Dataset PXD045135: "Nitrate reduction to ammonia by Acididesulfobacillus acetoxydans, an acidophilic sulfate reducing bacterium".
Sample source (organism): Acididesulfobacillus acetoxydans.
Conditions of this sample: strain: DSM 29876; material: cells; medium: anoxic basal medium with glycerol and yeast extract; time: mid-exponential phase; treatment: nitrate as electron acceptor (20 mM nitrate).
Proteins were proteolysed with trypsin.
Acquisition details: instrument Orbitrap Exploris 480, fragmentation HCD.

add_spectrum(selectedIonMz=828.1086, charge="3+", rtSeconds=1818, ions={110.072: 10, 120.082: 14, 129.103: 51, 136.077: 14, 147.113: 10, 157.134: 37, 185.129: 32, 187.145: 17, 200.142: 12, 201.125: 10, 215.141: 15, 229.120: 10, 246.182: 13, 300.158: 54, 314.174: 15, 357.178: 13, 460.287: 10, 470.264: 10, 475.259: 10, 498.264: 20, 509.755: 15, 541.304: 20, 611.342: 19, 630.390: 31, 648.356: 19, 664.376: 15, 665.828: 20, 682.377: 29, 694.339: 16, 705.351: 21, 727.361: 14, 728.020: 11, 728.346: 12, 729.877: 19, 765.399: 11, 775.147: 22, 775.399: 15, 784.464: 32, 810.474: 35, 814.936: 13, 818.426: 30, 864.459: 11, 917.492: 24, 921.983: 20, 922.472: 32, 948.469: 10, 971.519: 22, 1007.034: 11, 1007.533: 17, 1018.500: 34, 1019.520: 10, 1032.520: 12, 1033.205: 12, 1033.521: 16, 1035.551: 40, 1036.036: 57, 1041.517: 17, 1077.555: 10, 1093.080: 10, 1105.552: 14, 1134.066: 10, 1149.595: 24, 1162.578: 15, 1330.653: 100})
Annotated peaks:
648.356 → y6
1018.500 → y10
509.755 → y10²⁺
1105.552 → y11 +S
1162.578 → y12 +G
1330.653 → y14 +PA
665.828 → y14²⁺
729.877 → y15²⁺ +K
765.399 → y16²⁺ +A
814.936 → y17²⁺ +V
864.459 → y18²⁺ +V
921.983 → y19²⁺ +D
971.519 → y20²⁺ +V
1007.034 → y21²⁺ +A
1035.551 → y22²⁺ +G
1149.595 → y24²⁺ +DL
185.129 → b2 +AL
300.158 → b3 +D
470.264 → b5 +LG
541.304 → b6 +A
157.134 → a2
314.174 → internal-VDV
357.178 → internal-DLGA
1007.533 → y21²⁺ isotope
Candidate: ALDLGAVDVVAKPAGSPGTDLAAMSR
Confidence: high
Modified residues: none | Monoisotopic mass: 2481.2897 Da | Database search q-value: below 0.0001 | Measured neutral mass: 2481.304 Da | Stretches of unproven order: A1-L2, P13-A14, P17-D20, L21-R26